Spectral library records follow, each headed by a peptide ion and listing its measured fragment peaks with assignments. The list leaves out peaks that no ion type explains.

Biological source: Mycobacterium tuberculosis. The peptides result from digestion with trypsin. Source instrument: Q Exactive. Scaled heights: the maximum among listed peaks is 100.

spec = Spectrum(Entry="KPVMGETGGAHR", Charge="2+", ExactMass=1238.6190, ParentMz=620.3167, mass=np.array([110.07,169.13,175.12,197.13,226.15,307.21,727.34,784.37,915.40,1014.47,1111.53]), intensity=np.array([21,89,84,61,26,54,24,79,100,62,90]), annotation=["imm H","int. PV-CO","y1","int. PV","b2","b3-H2O","y7","y8","y9","y10","y11"])
ID confidence: high, 99%